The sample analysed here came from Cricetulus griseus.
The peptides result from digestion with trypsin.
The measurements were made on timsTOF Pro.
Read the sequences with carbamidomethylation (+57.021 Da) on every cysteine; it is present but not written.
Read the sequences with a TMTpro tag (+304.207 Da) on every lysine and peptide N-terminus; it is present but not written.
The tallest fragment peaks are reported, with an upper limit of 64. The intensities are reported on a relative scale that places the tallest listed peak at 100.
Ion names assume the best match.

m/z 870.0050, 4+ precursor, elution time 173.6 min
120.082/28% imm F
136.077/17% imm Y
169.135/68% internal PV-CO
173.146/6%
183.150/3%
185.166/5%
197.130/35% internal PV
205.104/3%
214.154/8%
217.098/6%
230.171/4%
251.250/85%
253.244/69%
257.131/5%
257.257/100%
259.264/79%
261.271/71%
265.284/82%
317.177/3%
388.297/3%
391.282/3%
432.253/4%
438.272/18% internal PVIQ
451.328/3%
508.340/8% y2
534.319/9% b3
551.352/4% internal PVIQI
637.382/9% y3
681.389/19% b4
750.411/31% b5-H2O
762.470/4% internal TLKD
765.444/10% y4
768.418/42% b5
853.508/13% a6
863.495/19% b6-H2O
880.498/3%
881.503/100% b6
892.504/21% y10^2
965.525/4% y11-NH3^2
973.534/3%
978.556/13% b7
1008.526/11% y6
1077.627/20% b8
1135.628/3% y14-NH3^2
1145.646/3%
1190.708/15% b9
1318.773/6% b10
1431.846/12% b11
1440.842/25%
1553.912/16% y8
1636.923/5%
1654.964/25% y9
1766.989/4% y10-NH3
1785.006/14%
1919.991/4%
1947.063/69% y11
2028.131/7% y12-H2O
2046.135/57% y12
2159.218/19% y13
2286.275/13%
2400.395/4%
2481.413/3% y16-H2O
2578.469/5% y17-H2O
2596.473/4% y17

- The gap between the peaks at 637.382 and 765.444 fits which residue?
  The spacing of 128.062 matches glutamine (Q), whose residue mass is 128.059.

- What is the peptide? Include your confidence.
  TGAFSIPVIQIVYETLKDQQEGK - almost certain, 99%

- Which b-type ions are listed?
  b3, b4, b5, b6, b7, b8, b9, b10 and b11.

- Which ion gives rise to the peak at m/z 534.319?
  m/z 534.319, ion b3, the first 3 residues (TGA), charge 1+.